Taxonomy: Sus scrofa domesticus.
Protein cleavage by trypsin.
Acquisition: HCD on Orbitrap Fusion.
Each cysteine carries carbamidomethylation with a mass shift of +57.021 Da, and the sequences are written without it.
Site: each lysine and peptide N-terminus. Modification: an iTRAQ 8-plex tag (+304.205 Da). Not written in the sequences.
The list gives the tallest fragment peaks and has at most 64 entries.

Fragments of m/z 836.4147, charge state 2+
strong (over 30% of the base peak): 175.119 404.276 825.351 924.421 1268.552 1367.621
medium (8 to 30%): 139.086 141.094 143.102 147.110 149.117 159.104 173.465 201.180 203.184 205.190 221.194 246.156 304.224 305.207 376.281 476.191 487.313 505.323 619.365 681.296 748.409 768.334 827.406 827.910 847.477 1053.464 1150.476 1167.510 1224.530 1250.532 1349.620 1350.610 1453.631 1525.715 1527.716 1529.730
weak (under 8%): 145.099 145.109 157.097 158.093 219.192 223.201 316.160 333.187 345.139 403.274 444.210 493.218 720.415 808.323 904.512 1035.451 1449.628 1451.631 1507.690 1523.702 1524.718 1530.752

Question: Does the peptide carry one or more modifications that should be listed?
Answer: None to report.

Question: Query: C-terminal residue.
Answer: The residue is arginine (R).

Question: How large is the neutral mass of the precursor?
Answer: 1670.815 Da, which is the difference m/z − 1.00728 multiplied by 2.

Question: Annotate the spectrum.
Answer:
y1 +R: 175.119
y2 +A: 246.156
y3 +S: 333.187
y4 +C: 493.218
y6 +ST: 681.296
y7 +S: 768.334
y8 +G: 825.351
y9 +V: 924.421
y10 +E: 1053.464
y11 +N: 1167.510
y12 +T: 1268.552
b1 +V: 404.276
b2 +T: 505.323
b3 +N: 619.365
b4 +E: 748.409
b5 +V: 847.477
b6 +G: 904.512
y1-NH3: 158.093
y3-NH3: 316.160
y4-NH3: 476.191
y8-NH3: 808.323
y10-H2O: 1035.451
y11-NH3: 1150.476
y12-H2O: 1250.532
b2-H2O: 487.313
a1: 376.281
a4: 720.415
precursor-H2O²⁺: 827.406
precursor-NH3²⁺: 827.910
VG internal: 157.097
TNE internal: 345.139
TNEV internal: 444.210

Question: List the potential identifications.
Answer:
- VTNEVGSSTCSAR, firm, 99%

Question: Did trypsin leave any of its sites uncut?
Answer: Missed cleavages: none.

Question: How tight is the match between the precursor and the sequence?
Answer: With a calculated m/z of 836.4173, the error comes to -3.1 ppm.

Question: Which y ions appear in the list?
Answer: y1, y2, y3, y4, y6, y7, y8, y9, y10, y11 and y12.